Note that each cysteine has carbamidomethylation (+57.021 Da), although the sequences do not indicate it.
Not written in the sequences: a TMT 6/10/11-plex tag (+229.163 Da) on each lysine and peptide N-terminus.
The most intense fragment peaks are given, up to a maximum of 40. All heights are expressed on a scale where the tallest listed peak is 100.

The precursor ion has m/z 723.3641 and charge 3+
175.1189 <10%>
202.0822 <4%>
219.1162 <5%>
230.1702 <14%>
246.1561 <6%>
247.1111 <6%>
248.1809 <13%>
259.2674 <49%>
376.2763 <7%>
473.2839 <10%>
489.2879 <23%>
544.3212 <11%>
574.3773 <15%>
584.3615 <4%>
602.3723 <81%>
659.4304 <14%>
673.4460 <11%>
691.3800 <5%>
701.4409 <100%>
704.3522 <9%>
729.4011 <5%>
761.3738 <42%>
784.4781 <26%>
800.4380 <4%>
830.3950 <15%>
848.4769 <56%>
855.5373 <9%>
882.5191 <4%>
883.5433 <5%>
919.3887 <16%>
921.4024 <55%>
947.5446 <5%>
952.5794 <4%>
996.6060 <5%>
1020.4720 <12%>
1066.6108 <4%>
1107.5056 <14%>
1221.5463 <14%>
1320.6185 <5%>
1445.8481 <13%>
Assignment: GTTLVM[Oxidation]VNSVCGCAGGIAR (0.99)
PTMs: oxidation on M6
Theoretical neutral mass: 2167.0751 Da
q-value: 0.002
Protein: Bacilliredoxin BrxB (brxB, P54534)
Location: 42-60
Species: Bacillus subtilis
Observed mass: 2167.070 Da
Fragment ions: 175.1189 is y1; 202.0822 is NS internal; 219.1162 is VM[Oxidation]-CO internal; 230.1702 is intact tag; 246.1561 is y2; 247.1111 is VM[Oxidation] internal; 473.2839 is y5; 489.2879 is b3; 544.3212 is y6; 574.3773 is a4; 584.3615 is b4-H2O; 602.3723 is b4; 673.4460 is a5; 701.4409 is b5; 704.3522 is y7; 761.3738 is y8; 784.4781 is b6-CH4SO; 848.4769 is b6; 883.5433 is b7-CH4SO; 921.4024 is y9; 947.5446 is b7; 1020.4720 is y10; 1107.5056 is y11; 1221.5463 is y12; 1320.6185 is y13

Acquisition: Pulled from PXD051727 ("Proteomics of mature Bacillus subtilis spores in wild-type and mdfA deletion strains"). Material from Bacillus subtilis PY79 was analysed. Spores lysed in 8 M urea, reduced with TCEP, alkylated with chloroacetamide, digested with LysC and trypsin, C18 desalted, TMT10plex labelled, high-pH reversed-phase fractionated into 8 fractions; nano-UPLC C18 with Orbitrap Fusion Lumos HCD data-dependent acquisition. Sample conditions: strain: PY79; material: mature spores; extract: high pH reversed-phase peptide fraction; fraction: 6. Digestion was done with trypsin.